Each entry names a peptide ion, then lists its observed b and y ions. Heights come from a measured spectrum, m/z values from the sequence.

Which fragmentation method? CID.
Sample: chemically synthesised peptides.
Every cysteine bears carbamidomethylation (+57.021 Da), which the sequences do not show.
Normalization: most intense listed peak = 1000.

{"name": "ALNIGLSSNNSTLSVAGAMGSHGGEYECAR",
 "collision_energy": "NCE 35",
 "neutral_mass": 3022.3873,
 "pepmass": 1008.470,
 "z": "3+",
 "peak_list": [[299.171,10,"b3"],[406.187,10,"y3"],[412.255,40,"b4"],[469.277,20,"b5"],[539.722,30,"y9(2+)"],[582.361,80,"b6"],[583.238,60,"y10(2+)"],[611.749,20,"y11(2+)"],[669.393,40,"b7"],[677.269,20,"y12(2+)"],[698.293,30,"y5"],[712.788,40,"y13(2+)"],[741.298,40,"y14(2+)"],[756.425,20,"b8"],[776.817,70,"y15(2+)"],[826.351,70,"y16(2+)"],[827.335,30,"y6"],[869.867,60,"y17(2+)"],[870.468,80,"b9"],[884.357,30,"y7"],[926.409,130,"y18(2+)"],[941.378,60,"y8"],[976.933,140,"y19(2+)"],[984.511,40,"b10"],[1020.449,110,"y20(2+)"],[1042.016,20,"b22(2+)"],[1077.471,180,"y21(2+)"],[1078.437,70,"y9"],[1099.037,10,"b24(2+)"],[1134.492,310,"y22(2+)"],[1163.558,20,"b25(2+)"],[1165.469,40,"y10"],[1178.008,550,"y23(2+)"],[1221.524,1000,"y24(2+)"],[1222.491,360,"y11"],[1245.090,20,"b26(2+)"],[1278.066,300,"y25(2+)"],[1285.675,20,"b13"],[1306.577,980,"y26(2+)"],[1309.611,30,"b27(2+)"],[1353.531,20,"y12"],[1363.119,140,"y27(2+)"],[1372.707,20,"b14"],[1389.626,10,"b28(2+)"],[1420.140,30,"y28(2+)"],[1481.590,20,"y14"]]}

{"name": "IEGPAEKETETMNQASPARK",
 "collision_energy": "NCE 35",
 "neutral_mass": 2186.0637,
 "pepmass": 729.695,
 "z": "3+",
 "peak_list": [[243.134,78,"b2"],[300.155,78,"b3"],[303.214,20,"y2"],[315.190,59,"y6(2+)"],[363.195,59,"b7(2+)"],[374.251,98,"y3"],[379.219,39,"y7(2+)"],[397.208,59,"b4"],[427.716,118,"b8(2+)"],[436.241,118,"y8(2+)"],[468.245,78,"b5"],[471.304,255,"y4"],[501.761,137,"y9(2+)"],[542.761,98,"b10(2+)"],[552.285,177,"y10(2+)"],[558.336,569,"y5"],[593.285,78,"b11(2+)"],[597.288,157,"b6"],[616.806,216,"y11(2+)"],[629.373,667,"y6"],[658.806,137,"b12(2+)"],[667.330,216,"y12(2+)"],[715.827,137,"b13(2+)"],[757.432,98,"y7"],[779.856,235,"b14(2+)"],[795.899,137,"y14(2+)"],[815.375,98,"b15(2+)"],[854.425,78,"b8"],[858.891,59,"b16(2+)"],[860.420,137,"y15(2+)"],[871.474,216,"y8"],[895.939,118,"y16(2+)"],[907.417,20,"b17(2+)"],[942.936,98,"b18(2+)"],[944.465,255,"y17(2+)"],[955.473,98,"b9"],[972.976,1000,"y18(2+)"],[1002.515,118,"y9"],[1020.986,177,"b19(2+)"],[1037.497,157,"y19(2+)"],[1084.516,39,"b10"],[1103.563,78,"y10"],[1185.563,78,"b11"],[1232.605,39,"y11"],[1316.604,78,"b12"]]}

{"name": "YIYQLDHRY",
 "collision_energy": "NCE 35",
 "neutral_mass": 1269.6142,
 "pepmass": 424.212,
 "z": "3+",
 "peak_list": [[277.155,80,"b2"],[416.209,20,"y6(2+)"],[497.741,1000,"y7(2+)"],[554.283,60,"y8(2+)"],[703.352,10,"y5"]]}

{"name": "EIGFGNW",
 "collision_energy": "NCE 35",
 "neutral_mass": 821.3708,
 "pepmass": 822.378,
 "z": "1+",
 "peak_list": [[300.155,37,"b3"],[319.140,210,"y2"],[376.162,407,"y3"],[447.224,49,"b4"],[504.245,74,"b5"],[523.230,321,"y4"],[580.251,1000,"y5"],[618.288,642,"b6"],[693.336,111,"y6"]]}

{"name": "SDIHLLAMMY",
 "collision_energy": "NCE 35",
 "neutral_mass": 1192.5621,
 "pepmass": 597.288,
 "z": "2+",
 "peak_list": [[182.081,220,"y1"],[203.066,10,"b2"],[313.122,520,"y2"],[441.231,120,"b8(2+)"],[444.162,220,"y3"],[453.209,70,"b4"],[506.751,780,"b9(2+)"],[515.199,230,"y4"],[566.293,110,"b5"],[628.283,30,"y5"],[679.377,290,"b6"],[741.367,30,"y6"],[750.414,390,"b7"],[878.426,20,"y7"],[881.455,1000,"b8"],[991.510,20,"y8"],[1012.495,930,"b9"]]}

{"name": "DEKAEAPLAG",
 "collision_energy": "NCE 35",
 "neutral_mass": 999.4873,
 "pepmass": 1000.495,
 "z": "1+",
 "peak_list": [[357.213,60,"y4"],[373.172,20,"b3"],[428.250,70,"y5"],[444.209,120,"b4"],[557.293,30,"y6"],[573.251,130,"b5"],[628.330,30,"y7"],[644.289,1000,"b6"],[741.341,40,"b7"],[756.425,110,"y8"],[854.425,280,"b8"],[885.468,270,"y9"],[925.463,880,"b9"]]}

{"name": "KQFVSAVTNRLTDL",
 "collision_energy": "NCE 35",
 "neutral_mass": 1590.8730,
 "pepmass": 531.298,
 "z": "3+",
 "peak_list": [[247.129,170,"y2"],[348.177,130,"y3"],[366.206,20,"y6(2+)"],[380.721,60,"b7(2+)"],[416.730,60,"y7(2+)"],[431.245,70,"b8(2+)"],[461.261,70,"y4"],[466.264,80,"y8(2+)"],[488.267,30,"b9(2+)"],[503.298,30,"b4"],[545.299,20,"y10(2+)"],[566.317,130,"b10(2+)"],[617.362,20,"y5"],[622.859,350,"b11(2+)"],[661.367,70,"b6"],[673.383,660,"b12(2+)"],[731.405,1000,"y6"],[732.396,170,"y13(2+)"],[760.435,40,"b7"],[832.452,250,"y7"]]}

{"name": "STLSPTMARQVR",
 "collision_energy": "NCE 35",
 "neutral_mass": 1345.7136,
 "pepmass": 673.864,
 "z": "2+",
 "peak_list": [[274.187,73,"y2"],[302.171,98,"b3"],[380.716,98,"y6(2+)"],[389.203,171,"b4"],[402.246,244,"y3"],[431.240,49,"y7(2+)"],[473.245,73,"b9(2+)"],[479.766,561,"y8(2+)"],[486.256,24,"b5"],[523.282,488,"y9(2+)"],[537.274,24,"b10(2+)"],[558.347,122,"y4"],[579.824,317,"y10(2+)"],[586.808,24,"b11(2+)"],[587.304,73,"b6"],[629.384,219,"y5"],[630.348,317,"y11(2+)"],[718.344,49,"b7"],[760.425,49,"y6"],[861.472,73,"y7"],[945.482,219,"b9"],[958.525,293,"y8"],[1045.557,122,"y9"],[1073.541,146,"b10"],[1158.641,24,"y10"],[1172.609,1000,"b11"]]}

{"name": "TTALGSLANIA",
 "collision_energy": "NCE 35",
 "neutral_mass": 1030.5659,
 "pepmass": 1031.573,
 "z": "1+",
 "peak_list": [[644.361,40,"b7"],[645.357,20,"y7"],[715.398,40,"b8"],[758.441,40,"y8"],[829.478,140,"y9"],[942.525,1000,"b10"]]}

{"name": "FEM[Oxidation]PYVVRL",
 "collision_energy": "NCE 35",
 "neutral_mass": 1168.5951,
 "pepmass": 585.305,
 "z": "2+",
 "peak_list": [[277.118,100,"b2"],[288.203,90,"y2"],[373.732,20,"y6(2+)"],[387.271,110,"y3"],[424.154,340,"b3"],[447.249,510,"y7(2+)"],[486.340,70,"y4"],[511.771,30,"y8(2+)"],[519.758,180,"b8(2+)"],[521.206,20,"b4"],[649.403,30,"y5"],[684.270,20,"b5"],[746.456,1000,"y6"],[783.338,50,"b6"],[882.407,60,"b7"],[893.491,230,"y7"]]}

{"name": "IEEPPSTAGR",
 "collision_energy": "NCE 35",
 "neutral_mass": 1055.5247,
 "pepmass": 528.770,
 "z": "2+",
 "peak_list": [[175.119,20,"y1"],[232.140,30,"y2"],[243.134,440,"b2"],[294.659,160,"y6(2+)"],[303.178,130,"y3"],[343.185,660,"y7(2+)"],[372.177,400,"b3"],[404.225,60,"y4"],[407.706,220,"y8(2+)"],[469.229,40,"b4"],[472.228,90,"y9(2+)"],[491.257,30,"y5"],[588.310,110,"y6"],[653.314,30,"b6"],[685.363,1000,"y7"],[754.362,40,"b7"],[814.405,670,"y8"],[825.399,20,"b8"],[882.420,10,"b9"],[943.448,30,"y9"]]}

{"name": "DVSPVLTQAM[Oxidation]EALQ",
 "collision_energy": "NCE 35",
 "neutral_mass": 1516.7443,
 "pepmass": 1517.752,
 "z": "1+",
 "peak_list": [[611.340,10,"b6"],[678.313,40,"y6"],[806.371,50,"y7"],[840.446,40,"b8"],[907.419,70,"y8"],[911.483,90,"b9"],[1020.503,90,"y9"],[1058.519,70,"b10"],[1187.561,170,"b11"],[1216.624,220,"y11"],[1258.598,440,"b12"],[1303.656,200,"y12"],[1371.682,1000,"b13"],[1402.725,30,"y13"]]}

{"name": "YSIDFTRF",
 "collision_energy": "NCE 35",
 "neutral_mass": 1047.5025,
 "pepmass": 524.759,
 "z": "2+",
 "peak_list": [[166.086,370,"y1"],[251.103,420,"b2"],[322.187,120,"y2"],[343.169,10,"y5(2+)"],[364.187,60,"b3"],[399.711,190,"y6(2+)"],[423.235,330,"y3"],[442.219,1000,"b7(2+)"],[443.227,20,"y7(2+)"],[479.214,510,"b4"],[570.303,420,"y4"],[626.282,50,"b5"],[685.330,980,"y5"],[727.330,30,"b6"],[798.414,920,"y6"],[883.431,460,"b7"],[885.446,160,"y7"]]}

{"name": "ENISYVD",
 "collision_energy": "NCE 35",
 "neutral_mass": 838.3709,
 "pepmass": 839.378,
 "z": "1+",
 "peak_list": [[244.093,20,"b2"],[357.177,40,"b3"],[396.177,30,"y3"],[444.209,70,"b4"],[483.209,110,"y4"],[596.293,40,"y5"],[607.272,280,"b5"],[706.341,1000,"b6"]]}